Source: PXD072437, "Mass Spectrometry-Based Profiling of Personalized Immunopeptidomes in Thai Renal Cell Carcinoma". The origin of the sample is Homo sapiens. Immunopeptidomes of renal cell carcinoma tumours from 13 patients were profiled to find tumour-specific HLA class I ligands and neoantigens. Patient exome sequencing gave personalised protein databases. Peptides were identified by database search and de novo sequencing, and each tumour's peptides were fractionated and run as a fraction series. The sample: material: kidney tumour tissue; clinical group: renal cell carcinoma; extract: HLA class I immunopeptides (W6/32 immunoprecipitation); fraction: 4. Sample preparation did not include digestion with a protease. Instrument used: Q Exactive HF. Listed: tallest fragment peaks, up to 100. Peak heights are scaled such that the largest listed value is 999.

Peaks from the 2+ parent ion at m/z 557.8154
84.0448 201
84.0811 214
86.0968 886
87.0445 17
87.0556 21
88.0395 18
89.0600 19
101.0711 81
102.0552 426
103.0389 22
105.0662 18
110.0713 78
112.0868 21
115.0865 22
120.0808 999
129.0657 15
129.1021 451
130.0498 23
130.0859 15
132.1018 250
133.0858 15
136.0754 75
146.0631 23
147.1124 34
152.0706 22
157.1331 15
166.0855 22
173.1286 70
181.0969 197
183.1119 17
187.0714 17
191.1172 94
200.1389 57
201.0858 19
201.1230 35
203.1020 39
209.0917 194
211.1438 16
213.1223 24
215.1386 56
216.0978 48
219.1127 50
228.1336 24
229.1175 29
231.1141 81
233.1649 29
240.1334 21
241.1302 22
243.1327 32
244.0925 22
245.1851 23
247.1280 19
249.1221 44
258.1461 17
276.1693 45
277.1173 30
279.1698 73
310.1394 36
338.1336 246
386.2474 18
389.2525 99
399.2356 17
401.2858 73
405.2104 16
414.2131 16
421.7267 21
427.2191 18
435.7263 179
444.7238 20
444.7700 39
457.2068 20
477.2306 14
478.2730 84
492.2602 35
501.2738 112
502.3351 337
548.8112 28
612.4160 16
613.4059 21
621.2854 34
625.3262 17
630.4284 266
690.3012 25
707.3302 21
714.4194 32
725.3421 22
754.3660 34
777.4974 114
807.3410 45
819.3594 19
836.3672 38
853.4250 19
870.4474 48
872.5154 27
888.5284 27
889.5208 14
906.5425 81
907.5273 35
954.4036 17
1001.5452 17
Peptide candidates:
#1 (pyro)-QPEFKTRII | 0.99
PTMs: cyclisation to pyroglutamate on the N-terminus | Formula: C52H83N13O14 | Monoisotopic mass: 1113.6182 Da | Intensity explained: 67% | Bond coverage: 7 of 8 | From protein: Antiviral innate immune response receptor RIG-I (RIGI, O95786) | Precursor neutral mass: 1113.616 Da | Order taken from the database: Q1-P2
Matched peaks: y1 = 132.1018, y2 = 245.1851, y3 = 401.2858, y4 = 502.3351, y5 = 630.4284, y6 = 777.4974, y6 2+ = 389.2525, y7 = 906.5425, b2 = 209.0917, b3 = 338.1336, b7 = 870.4474, b7 2+ = 435.7263, y5-H2O = 612.4160, y5-NH3 = 613.4059, y7-H2O = 888.5284, y7-NH3 = 889.5208, y7-H2O 2+ = 444.7700, b7-NH3 = 853.4250, a1 = 84.0448, a2 = 181.0969, a3 = 310.1394, p-H2O 2+ = 548.8112, int EF-CO = 249.1221, int FK = 276.1693, int EF = 277.1173, int KTR = 386.2474, int EFK = 405.2104, imm. K-NH3 = 84.0811, imm. L/I = 86.0968, imm. Q = 101.0711, imm. E = 102.0552, imm. R-NH3 = 112.0868, imm. F = 120.0808